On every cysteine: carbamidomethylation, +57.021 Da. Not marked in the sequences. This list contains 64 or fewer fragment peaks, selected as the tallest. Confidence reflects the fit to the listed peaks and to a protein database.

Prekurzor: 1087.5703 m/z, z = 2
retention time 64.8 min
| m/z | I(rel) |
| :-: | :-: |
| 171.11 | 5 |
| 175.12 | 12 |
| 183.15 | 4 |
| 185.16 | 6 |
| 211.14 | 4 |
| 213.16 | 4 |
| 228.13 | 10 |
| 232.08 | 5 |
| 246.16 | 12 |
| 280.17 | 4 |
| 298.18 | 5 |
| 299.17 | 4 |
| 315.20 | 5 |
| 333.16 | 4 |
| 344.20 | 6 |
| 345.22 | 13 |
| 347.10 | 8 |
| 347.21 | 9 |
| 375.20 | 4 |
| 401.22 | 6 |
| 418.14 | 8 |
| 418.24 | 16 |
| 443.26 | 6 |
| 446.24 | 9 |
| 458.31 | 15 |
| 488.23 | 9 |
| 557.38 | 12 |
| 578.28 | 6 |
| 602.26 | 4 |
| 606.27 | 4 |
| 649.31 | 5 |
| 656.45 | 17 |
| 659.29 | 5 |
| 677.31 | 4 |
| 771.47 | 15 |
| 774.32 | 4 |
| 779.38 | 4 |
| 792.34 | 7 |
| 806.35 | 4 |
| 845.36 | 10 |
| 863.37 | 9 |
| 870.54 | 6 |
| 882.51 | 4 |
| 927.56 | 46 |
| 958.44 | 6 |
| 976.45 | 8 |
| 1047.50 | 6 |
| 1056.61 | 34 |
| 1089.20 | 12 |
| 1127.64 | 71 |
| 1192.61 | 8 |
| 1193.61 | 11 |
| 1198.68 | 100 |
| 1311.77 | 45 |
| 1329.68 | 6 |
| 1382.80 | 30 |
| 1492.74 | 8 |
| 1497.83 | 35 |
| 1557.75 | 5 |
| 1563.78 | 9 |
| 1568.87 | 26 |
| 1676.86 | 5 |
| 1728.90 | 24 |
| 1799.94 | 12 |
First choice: GLGFACADALAAEGVDVVIVAR
Probability: 99%
PTMs: only the fixed ones; Elemental formula: C95H156N26O30S; Monoisotopic mass: 2173.1201 Da; Error: +2.7 ppm; Share of listed intensity explained: 83%; Bond coverage: 20 of 21; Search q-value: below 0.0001; Protein: Dehydrogenase with different specificities (Related to short-chain alcohol dehydrogenases) (H16_A0931, Q0KD44); Location: 18-39
Fragment matches:
* 175.12 = y1 +R
* 246.16 = y2 +A
* 345.22 = y3 +V
* 458.31 = y4 +I
* 557.38 = y5 +V
* 656.45 = y6 +V
* 771.47 = y7 +D
* 870.54 = y8 +V
* 927.56 = y9 +G
* 1056.61 = y10 +E
* 1127.64 = y11 +A
* 1198.68 = y12 +A
* 1311.77 = y13 +L
* 1382.80 = y14 +A
* 1497.83 = y15 +D
* 1568.87 = y16 +A
* 1728.90 = y17 +C
* 1799.94 = y18 +A
* 171.11 = b2 +GL
* 228.13 = b3 +G
* 375.20 = b4 +F
* 446.24 = b5 +A
* 606.27 = b6 +C
* 677.31 = b7 +A
* 792.34 = b8 +D
* 863.37 = b9 +A
* 976.45 = b10 +L
* 1047.50 = b11 +A
* 659.29 = b7-18
* 774.32 = b8-18
* 845.36 = b9-18
* 958.44 = b10-18
* 347.21 = a4
* 418.24 = a5
* 578.28 = a6
* 649.31 = a7
* 185.16 = internal VI-28
* 213.16 = internal VI
* 232.08 = internal AC
* 347.10 = internal CAD
* 418.14 = internal ACAD

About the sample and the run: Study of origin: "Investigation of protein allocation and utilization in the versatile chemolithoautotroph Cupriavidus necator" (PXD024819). Source species: Cupriavidus necator H16. The sample: strain: H16 (DSM 428); genome: GCA_000009285.2; material: whole cells; setting: chemostat steady state; medium: minimal medium, ammonium limitation (fructose carbon source); dilution rate: 0.25 per hour. Proteolysis was carried out with trypsin. Precursors were fragmented using HCD; instrument: Q Exactive HF.